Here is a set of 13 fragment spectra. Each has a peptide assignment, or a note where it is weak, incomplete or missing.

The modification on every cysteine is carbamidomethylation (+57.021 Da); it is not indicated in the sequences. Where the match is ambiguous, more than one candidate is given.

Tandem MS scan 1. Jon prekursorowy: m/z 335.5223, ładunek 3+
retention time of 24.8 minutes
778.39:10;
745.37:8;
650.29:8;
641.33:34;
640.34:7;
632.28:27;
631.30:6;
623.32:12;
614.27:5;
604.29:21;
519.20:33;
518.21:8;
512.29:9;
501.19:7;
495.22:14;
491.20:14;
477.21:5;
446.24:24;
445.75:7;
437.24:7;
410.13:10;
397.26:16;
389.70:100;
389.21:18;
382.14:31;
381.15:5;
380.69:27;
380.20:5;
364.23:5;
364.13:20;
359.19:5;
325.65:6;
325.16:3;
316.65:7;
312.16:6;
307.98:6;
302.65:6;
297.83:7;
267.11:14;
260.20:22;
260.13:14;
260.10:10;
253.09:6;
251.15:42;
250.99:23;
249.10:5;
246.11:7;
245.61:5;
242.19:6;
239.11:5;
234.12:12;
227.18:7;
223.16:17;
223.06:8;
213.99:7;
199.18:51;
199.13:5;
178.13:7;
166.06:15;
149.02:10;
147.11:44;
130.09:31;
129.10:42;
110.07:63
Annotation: y1 at 147.11, y2 at 260.20, y3 at 397.26, y3 2+ at 199.13, y4 at 512.29, y5 at 641.33, y6 at 778.39, y6 2+ at 389.70, y6 3+ at 260.13, y7 2+ at 446.24, y7 3+ at 297.83, b2 at 227.18, b3 at 364.23, b6 at 745.37, y1-H2O at 129.10, y1-NH3 at 130.09, y2-H2O at 242.19, y5-H2O at 623.32, y5-H2O 2+ at 312.16, y6-H2O 2+ at 380.69, y7-H2O 2+ at 437.24, a2 at 199.18, internal LH-CO at 223.16, internal HE-CO at 239.11, internal HE-H2O at 249.10, internal LH at 251.15, internal N[Deamidated]H at 253.09, internal HE at 267.11, internal HEN[Deamidated]-H2O at 364.13, internal LHE at 380.20, internal HEN[Deamidated] at 382.14, internal LHEN[Deamidated] at 495.22, internal HEN[Deamidated]H at 519.20, imm H at 110.07
Sequences that fit:
1) LLHEN[Deamidated]HLK 99%

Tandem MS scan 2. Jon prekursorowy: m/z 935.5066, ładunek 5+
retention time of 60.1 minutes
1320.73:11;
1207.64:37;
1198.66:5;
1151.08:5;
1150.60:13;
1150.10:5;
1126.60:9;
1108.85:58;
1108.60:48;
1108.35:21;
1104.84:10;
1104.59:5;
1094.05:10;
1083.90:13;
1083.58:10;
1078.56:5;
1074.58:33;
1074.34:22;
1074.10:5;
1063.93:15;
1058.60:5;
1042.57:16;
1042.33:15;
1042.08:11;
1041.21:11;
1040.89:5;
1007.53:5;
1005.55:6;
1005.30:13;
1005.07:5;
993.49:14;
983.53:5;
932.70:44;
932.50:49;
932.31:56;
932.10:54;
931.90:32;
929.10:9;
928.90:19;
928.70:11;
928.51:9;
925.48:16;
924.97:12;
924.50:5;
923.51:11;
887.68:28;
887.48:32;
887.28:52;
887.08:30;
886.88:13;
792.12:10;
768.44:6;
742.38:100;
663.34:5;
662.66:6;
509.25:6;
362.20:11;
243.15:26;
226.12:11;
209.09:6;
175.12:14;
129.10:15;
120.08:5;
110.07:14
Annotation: y1 at 175.12, y12 2+ at 742.38, y15 2+ at 924.97, y16 2+ at 993.49, y16 3+ at 662.66, y19 2+ at 1150.10, y26 3+ at 1007.53, y27 3+ at 1041.21, y28 3+ at 1083.90, y29 3+ at 1126.60, y38 5+ at 887.08, b2 at 243.15, b4 at 509.25, b8 at 983.53, b2-NH3 at 226.12, b3-H2O at 362.20, b13-NH3 2+ at 768.44, b15-NH3 2+ at 887.48, p-H2O 5+ at 931.90, p-NH3 5+ at 932.10, imm H at 110.07, imm F at 120.08, y38 5+ 13C at 887.28, p-NH3 5+ 13C at 932.31, p-NH3 5+ 13C2 at 932.50, p-NH3 5+ 13C3 at 932.70, y19 2+ 13C at 1150.60
Sequences that fit:
1) NKHEFTILVTLKQTHLN[Deamidated]SGVILSIHHLDHRYLELESSGHR 30%
2) NKHEFTILVTLKQTHLNSGVILSIHHLDHRYLELESSGHR via the M+1 peak 30%
3) NKHEFTILVTLKQ[Deamidated]THLNSGVILSIHHLDHRYLELESSGHR 25%

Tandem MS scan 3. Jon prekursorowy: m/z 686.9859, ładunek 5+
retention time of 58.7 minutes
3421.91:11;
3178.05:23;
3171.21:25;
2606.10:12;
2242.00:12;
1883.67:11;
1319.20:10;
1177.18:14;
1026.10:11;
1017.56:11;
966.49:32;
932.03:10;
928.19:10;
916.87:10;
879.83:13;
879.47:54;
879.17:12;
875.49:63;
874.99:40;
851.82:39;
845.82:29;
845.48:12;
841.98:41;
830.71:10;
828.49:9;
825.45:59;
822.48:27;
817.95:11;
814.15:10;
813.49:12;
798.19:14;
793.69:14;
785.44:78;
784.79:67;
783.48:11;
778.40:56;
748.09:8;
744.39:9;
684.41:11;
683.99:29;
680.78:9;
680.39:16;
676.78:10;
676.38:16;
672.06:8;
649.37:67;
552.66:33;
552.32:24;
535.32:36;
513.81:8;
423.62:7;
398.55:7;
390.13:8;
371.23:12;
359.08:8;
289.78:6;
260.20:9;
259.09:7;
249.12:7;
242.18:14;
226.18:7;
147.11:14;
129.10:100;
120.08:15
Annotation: y1 at 147.11, y2 at 260.20, y4 at 535.32, y5 at 649.37, y6 at 778.40, y7 at 879.47, y8 at 966.49, y14 2+ at 825.45, y15 2+ at 874.99, b2 at 242.18, b3 at 371.23, b6 at 744.39, b14 2+ at 785.44, b15 2+ at 841.98, b18 2+ at 1026.10, b18 3+ at 684.41, b21 3+ at 784.79, b22 3+ at 822.48, b25 3+ at 928.19, y1-H2O at 129.10, internal EE at 259.09, internal EEM at 390.13, imm F at 120.08, y15 2+ 13C at 875.49
Sequences that fit:
1) LKEEMLGKLKDLGNLVLRPFGLSTENFQIK 99%

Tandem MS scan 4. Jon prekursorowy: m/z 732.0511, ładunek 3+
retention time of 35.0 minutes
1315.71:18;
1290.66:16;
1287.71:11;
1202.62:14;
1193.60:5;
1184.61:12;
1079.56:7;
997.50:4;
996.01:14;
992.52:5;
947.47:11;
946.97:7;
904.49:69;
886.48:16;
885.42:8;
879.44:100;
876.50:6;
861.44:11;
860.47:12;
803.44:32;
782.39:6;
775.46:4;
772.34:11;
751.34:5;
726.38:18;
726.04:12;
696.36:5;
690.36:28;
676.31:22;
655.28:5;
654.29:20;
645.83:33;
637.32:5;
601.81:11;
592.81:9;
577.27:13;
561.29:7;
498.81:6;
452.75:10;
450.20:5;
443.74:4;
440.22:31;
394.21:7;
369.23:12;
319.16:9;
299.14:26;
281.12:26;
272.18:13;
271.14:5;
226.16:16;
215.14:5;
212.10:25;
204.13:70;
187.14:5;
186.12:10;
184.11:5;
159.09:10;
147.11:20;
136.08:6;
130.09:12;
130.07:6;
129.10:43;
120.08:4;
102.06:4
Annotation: y1 at 147.11, y2 at 204.13, y3 at 319.16, y4 at 450.20, y6 at 654.29, y7 at 782.39, y8 at 879.44, y8 2+ at 440.22, y9 at 992.52, y10 at 1079.56, y11 at 1193.60, y12 at 1290.66, y12 2+ at 645.83, y13 2+ at 696.36, b4 at 577.27, b5 at 690.36, b6 at 803.44, b7 at 904.49, b7 2+ at 452.75, b10 at 1202.62, b10 2+ at 601.81, b11 at 1315.71, b17 2+ at 996.01, y1-H2O at 129.10, y1-NH3 at 130.09, y2-H2O at 186.12, y12-NH3 2+ at 637.32, y17-NH3 2+ at 946.97, b7-H2O at 886.48, b7-H2O 2+ at 443.74, b10-H2O at 1184.61, b10-H2O 2+ at 592.81, a7 at 876.50, a11 at 1287.71, p-H2O 3+ at 726.04, p-NH3 3+ at 726.38, internal PN-CO at 184.11, internal LT-CO at 187.14, internal PN at 212.10, internal LT at 215.14, internal PK at 226.16, internal PNS-H2O at 281.12, internal PNS at 299.14, internal PKGFM at 561.29, internal PKGFMD at 676.31, imm E at 102.06, imm F at 120.08, imm Y at 136.08, y17-NH3 2+ 13C at 947.47
Sequences that fit:
1) QRYEILTPNSIPKGFMDGK 99%

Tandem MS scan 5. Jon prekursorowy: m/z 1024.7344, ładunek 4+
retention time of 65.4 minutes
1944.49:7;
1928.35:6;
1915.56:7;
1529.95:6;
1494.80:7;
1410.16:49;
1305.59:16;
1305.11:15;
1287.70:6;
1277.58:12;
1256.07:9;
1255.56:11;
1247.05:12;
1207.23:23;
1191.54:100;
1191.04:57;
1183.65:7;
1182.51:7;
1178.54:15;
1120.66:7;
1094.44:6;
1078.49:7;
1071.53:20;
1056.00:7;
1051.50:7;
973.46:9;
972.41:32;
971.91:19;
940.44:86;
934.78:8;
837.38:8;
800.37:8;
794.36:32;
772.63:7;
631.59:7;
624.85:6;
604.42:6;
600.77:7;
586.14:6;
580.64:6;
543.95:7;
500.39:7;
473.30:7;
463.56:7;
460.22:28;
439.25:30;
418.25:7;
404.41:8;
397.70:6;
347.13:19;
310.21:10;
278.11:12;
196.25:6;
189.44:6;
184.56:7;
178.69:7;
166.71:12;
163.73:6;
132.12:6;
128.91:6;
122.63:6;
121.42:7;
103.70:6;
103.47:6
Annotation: y13 2+ at 837.38, y16 2+ at 971.91, y20 2+ at 1191.04, y20 3+ at 794.36, y21 2+ at 1255.56, y22 2+ at 1305.11, y24 2+ at 1410.16, y24 3+ at 940.44, y25 3+ at 973.46, b2 at 278.11, b10 at 1178.54, b11 at 1277.58, y20-NH3 2+ at 1182.51, y21-NH3 2+ at 1247.05, b3-H2O at 347.13, b4-H2O at 460.22, internal LVP at 310.21, internal PIVE at 439.25, y16 2+ 13C at 972.41, y20 2+ 13C at 1191.54
Sequences that fit:
1) [Carbamyl]-YASICQQNGLVPIVEPEVIPDGDHDLEHCQYVTEK 60%

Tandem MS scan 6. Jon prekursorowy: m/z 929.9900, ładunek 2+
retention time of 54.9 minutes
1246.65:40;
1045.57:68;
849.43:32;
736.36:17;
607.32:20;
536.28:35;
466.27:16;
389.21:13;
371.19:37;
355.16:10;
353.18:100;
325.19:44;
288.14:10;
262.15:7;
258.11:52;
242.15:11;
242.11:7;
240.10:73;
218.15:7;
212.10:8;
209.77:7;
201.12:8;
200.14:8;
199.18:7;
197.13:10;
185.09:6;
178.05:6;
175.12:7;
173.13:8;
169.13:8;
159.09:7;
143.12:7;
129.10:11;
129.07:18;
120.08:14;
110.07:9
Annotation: y2 at 218.15, y4 at 389.21, y5 at 536.28, y6 at 607.32, y7 at 736.36, y8 at 849.43, y10 at 1045.57, y12 at 1246.65, b2 at 258.11, b3 at 371.19, y1-H2O at 129.10, y2-H2O at 200.14, y2-NH3 at 201.12, b2-H2O at 240.10, b3-H2O at 353.18, b4-H2O at 466.27, internal PV-CO at 169.13, internal PV at 197.13, internal NP at 212.10, internal QL at 242.15, imm F at 120.08
Sequences that fit:
1) EQLLQSNPVLEAFGNAK via the M+1 peak 90%

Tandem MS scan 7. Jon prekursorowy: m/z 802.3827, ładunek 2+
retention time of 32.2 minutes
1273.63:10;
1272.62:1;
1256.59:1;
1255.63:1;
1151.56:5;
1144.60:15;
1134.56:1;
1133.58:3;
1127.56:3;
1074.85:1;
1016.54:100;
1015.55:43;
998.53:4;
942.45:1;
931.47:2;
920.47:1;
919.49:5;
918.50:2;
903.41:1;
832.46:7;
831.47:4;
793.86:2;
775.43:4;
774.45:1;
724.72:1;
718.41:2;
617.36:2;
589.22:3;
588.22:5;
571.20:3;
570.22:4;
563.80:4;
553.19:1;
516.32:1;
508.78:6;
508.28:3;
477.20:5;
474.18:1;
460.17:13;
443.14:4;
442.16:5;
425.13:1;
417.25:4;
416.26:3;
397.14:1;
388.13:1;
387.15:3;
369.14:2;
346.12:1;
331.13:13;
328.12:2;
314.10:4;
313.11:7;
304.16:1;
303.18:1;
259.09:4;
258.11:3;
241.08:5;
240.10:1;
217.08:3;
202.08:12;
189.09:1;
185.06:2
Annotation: y2 at 304.16, y3 at 417.25, y4 at 516.32, y5 at 617.36, y6 at 718.41, y7 at 775.43, y8 at 832.46, y9 at 919.49, y10 at 1016.54, y10 2+ at 508.78, y11 at 1144.60, y12 at 1273.63, b2 at 202.08, b3 at 331.13, b4 at 460.17, b5 at 588.22, y10-H2O at 998.53, y11-NH3 at 1127.56, y11-H2O 2+ at 563.80, y12-H2O at 1255.63, b2-NH3 at 185.06, b3-H2O at 313.11, b3-NH3 at 314.10, b4-H2O at 442.16, b4-NH3 at 443.14, b5-H2O at 570.22, b5-NH3 at 571.20, p-NH3 2+ at 793.86, internal SE-CO at 189.09, internal SE at 217.08, internal EQ-H2O at 240.10, internal EE-H2O at 241.08, internal EQ at 258.11, internal EE at 259.09, internal SEE at 346.12, internal EEQ-H2O at 369.14, internal EEQ at 387.15, internal SEEQ at 474.18
Sequences that fit:
1) NSEEQPSGGTTVLQ[Deamidated]R 99%

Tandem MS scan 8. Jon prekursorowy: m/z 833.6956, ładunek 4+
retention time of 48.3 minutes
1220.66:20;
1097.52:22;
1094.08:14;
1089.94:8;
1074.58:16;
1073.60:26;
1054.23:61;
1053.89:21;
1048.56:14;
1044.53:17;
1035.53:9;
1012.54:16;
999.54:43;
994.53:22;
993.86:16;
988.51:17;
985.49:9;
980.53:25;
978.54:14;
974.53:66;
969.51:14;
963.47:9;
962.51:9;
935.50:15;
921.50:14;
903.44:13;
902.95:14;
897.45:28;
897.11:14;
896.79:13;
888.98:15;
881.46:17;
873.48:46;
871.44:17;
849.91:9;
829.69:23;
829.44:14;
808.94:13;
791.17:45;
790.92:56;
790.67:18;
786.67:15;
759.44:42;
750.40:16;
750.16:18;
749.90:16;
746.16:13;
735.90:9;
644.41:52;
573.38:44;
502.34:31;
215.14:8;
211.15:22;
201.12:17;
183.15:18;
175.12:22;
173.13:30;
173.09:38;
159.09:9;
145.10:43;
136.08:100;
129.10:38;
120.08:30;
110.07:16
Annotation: y1 at 175.12, y4 at 502.34, y5 at 573.38, y6 at 644.41, y7 at 759.44, y8 at 873.48, y9 at 974.53, y10 at 1073.60, y11 at 1220.66, y26 3+ at 980.53, y27 3+ at 999.54, y27 4+ at 749.90, y28 3+ at 1053.89, y28 4+ at 790.67, b2 at 173.09, b16 2+ at 871.44, b24 3+ at 896.79, y17-NH3 2+ at 969.51, a2 at 145.10, p-NH3 4+ at 829.44, internal VT-CO at 173.13, internal VT at 201.12, internal TI at 215.14, imm H at 110.07, imm F at 120.08, imm Y at 136.08, y27 4+ 13C at 750.16, y27 4+ 13C2 at 750.40, y28 4+ 13C at 790.92, y28 4+ 13C2 at 791.17, p-NH3 4+ 13C at 829.69, y28 3+ 13C at 1054.23
Sequences that fit:
1) TAYGPNGMNKMVINHLEKLFVTNDAATILR 90%

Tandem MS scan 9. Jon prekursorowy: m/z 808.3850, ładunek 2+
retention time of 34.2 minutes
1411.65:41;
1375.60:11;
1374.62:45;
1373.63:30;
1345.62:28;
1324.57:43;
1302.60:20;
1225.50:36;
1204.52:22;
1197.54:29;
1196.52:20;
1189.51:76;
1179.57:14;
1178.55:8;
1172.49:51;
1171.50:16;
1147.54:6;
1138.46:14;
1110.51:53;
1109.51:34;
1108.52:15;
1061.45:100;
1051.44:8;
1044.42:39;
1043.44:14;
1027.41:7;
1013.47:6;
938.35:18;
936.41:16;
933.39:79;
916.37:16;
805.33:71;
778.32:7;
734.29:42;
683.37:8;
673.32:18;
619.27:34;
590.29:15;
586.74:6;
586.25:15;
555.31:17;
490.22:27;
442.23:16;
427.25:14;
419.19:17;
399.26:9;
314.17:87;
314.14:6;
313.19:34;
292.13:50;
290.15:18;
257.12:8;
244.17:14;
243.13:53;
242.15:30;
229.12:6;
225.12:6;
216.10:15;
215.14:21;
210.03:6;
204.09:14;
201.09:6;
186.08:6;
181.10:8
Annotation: y2 at 290.15, y3 at 419.19, y4 at 490.22, y5 at 619.27, y6 at 734.29, y7 at 805.33, y8 at 933.39, y9 at 1061.45, y10 at 1189.51, y11 at 1302.60, y12 at 1373.63, b2 at 243.13, b3 at 314.17, b4 at 427.25, b5 at 555.31, b6 at 683.37, y8-NH3 at 916.37, y9-H2O at 1043.44, y9-NH3 at 1044.42, y10-H2O at 1171.50, y10-NH3 at 1172.49, y10-H2O 2+ at 586.25, y10-NH3 2+ at 586.74, b2-H2O at 225.12, b10-H2O at 1108.52, b10-NH3 at 1109.51, b11-H2O at 1179.57, a2 at 215.14, a4 at 399.26, internal Q[Deamidated]A at 201.09, internal LQ at 242.15, internal QQ at 257.12, internal ALQ at 313.19, internal Q[Deamidated]ALQ at 442.23
Sequences that fit:
1) IQ[Deamidated]ALQQQADEAEDR 99%
Further peaks fit a co-eluting peptide: YQVSSLCGTDNEDK [z=2] - b2 at 292.13, y7 at 778.32, y8 at 938.35, y9 at 1051.44, y10 at 1138.46, y11 at 1225.50, y12 at 1324.57

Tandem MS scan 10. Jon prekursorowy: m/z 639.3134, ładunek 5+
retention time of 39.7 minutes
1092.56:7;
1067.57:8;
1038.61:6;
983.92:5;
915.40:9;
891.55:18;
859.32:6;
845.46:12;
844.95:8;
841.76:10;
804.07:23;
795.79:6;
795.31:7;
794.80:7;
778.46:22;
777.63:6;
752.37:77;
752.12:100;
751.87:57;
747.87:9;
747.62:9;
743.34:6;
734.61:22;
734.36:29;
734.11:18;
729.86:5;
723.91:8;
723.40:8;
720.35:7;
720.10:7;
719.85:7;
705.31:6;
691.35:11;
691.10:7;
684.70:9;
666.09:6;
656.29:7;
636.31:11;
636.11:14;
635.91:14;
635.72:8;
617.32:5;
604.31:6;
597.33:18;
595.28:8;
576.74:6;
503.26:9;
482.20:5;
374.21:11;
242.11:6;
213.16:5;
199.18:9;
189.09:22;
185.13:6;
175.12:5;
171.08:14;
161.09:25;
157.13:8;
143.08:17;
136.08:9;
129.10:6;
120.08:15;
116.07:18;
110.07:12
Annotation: y6 at 778.46, y7 at 891.55, y8 at 1038.61, y14 3+ at 597.33, y16 3+ at 684.70, y20 3+ at 804.07, y21 3+ at 841.76, b2 at 189.09, y1-H2O at 129.10, b2-H2O at 171.08, b3-H2O at 242.11, a2 at 161.09, p-H2O 5+ at 635.72, p-NH3 5+ at 635.91, imm H at 110.07, imm F at 120.08, p-NH3 5+ 13C at 636.11, p-NH3 5+ 13C2 at 636.31
Sequences that fit:
1) STAGDTHLGGEDFDNRMVNHFIAEFKRK 90%

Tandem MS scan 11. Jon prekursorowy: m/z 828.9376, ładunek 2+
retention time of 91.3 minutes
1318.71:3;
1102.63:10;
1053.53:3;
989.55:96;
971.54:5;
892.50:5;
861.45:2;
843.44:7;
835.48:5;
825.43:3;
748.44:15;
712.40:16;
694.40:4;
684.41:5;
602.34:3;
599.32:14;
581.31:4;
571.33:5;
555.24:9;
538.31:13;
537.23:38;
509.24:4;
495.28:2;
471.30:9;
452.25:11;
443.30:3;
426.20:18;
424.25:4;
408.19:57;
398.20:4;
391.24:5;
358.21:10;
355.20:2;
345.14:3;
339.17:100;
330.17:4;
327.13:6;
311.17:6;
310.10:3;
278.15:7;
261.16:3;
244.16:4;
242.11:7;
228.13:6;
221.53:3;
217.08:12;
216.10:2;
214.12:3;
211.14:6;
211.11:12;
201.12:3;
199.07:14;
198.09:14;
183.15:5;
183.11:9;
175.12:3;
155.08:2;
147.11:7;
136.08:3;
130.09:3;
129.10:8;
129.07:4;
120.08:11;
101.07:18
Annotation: y1 at 147.11, y2 at 278.15, y3 at 391.24, y4 at 538.31, y6 at 748.44, y7 at 835.48, y8 at 892.50, y9 at 989.55, y9 2+ at 495.28, y10 at 1102.63, y12 at 1318.71, b2 at 211.11, b3 at 339.17, b4 at 426.20, b5 at 555.24, y1-H2O at 129.10, y1-NH3 at 130.09, y9-H2O at 971.54, b4-H2O at 408.19, b5-H2O at 537.23, a2 at 183.11, a3 at 311.17, a4 at 398.20, internal PG at 155.08, internal IP-CO at 183.15, internal QS-H2O at 198.09, internal SE-H2O at 199.07, internal IP at 211.14, internal QS at 216.10, internal SE at 217.08, internal VQ at 228.13, internal PGS at 242.11, internal IF at 261.16, internal QSE-H2O at 327.13, internal SEI at 330.17, internal QSE at 345.14, internal IPGS at 355.20, internal PIF at 358.21, internal PGSPI at 452.25, internal PIFL at 471.30, internal PGSPIF at 599.32, internal PIFLM at 602.34, imm Q at 101.07, imm F at 120.08
Sequences that fit:
1) [Gln->pyro-Glu]-QVQSEIPGSPIFLMK 99%

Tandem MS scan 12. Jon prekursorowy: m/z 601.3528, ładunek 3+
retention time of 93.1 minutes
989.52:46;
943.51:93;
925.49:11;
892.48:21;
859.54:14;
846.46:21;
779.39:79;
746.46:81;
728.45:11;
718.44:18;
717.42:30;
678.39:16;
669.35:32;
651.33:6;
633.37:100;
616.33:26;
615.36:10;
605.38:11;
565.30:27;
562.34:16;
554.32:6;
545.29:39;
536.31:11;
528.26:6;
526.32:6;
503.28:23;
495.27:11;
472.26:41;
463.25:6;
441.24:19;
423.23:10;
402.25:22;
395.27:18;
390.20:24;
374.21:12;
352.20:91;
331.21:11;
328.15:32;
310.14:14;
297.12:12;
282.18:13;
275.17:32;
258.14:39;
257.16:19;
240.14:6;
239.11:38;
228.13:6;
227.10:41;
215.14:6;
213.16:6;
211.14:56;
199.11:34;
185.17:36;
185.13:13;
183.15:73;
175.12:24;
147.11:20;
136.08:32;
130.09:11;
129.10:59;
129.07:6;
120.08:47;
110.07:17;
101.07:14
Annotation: y1 at 147.11, y2 at 275.17, y3 at 390.20, y4 at 503.28, y6 at 717.42, y7 at 846.46, y8 at 943.51, y8 2+ at 472.26, b2 at 239.11, b3 at 352.20, b5 at 562.34, b6 at 633.37, b7 at 746.46, b8 at 859.54, y1-H2O at 129.10, y1-NH3 at 130.09, y2-H2O at 257.16, y2-NH3 at 258.14, y8-H2O 2+ at 463.25, b6-H2O at 615.36, b7-H2O at 728.45, a6 at 605.38, internal LP-CO at 183.15, internal LA at 185.13, internal PQ[Deamidated]-CO at 199.11, internal LP at 211.14, internal TL at 215.14, internal PQ[Deamidated] at 227.10, internal PLA at 282.18, internal PQ[Deamidated]T-H2O at 310.14, internal PQ[Deamidated]T at 328.15, internal LPLA at 395.27, internal PQ[Deamidated]TLL at 554.32, internal PQ[Deamidated]TLLD at 669.35, imm Q at 101.07, imm H at 110.07
Sequences that fit:
1) THLPLALLPQ[Deamidated]TLLDQK 99%

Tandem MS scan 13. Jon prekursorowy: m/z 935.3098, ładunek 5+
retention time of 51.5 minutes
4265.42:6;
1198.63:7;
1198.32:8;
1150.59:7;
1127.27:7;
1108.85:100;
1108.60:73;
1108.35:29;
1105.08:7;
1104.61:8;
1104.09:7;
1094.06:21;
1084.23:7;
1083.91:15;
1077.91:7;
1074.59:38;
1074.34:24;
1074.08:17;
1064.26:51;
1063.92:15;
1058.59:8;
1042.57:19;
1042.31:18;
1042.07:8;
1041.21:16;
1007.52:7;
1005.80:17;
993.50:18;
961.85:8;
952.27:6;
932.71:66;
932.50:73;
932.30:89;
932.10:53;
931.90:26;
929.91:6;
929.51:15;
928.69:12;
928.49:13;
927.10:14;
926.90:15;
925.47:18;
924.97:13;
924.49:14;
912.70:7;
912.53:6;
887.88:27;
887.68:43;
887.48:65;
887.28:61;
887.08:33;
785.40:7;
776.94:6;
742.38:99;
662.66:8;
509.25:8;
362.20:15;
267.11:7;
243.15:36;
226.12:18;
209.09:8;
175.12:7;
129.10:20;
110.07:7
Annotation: y1 at 175.12, y7 at 785.40, y12 2+ at 742.38, y15 2+ at 924.97, y16 2+ at 993.50, y16 3+ at 662.66, b2 at 243.15, b4 at 509.25, b13 2+ at 776.94, b28 3+ at 1063.92, b2-NH3 at 226.12, b3-H2O at 362.20, b15-NH3 2+ at 887.48, p-NH3 5+ at 931.90, imm H at 110.07, y15 2+ 13C at 925.47, p-NH3 5+ 13C at 932.10, p-NH3 5+ 13C2 at 932.30, p-NH3 5+ 13C3 at 932.50, b28 3+ 13C at 1064.26
Sequences that fit:
1) NKHEFTILVTLKQTHLNSGVILSIHHLDHRYLELESSGHR 60%

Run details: Material from Homo sapiens was analysed. Proteins were digested with trypsin. Fragmentation type: HCD.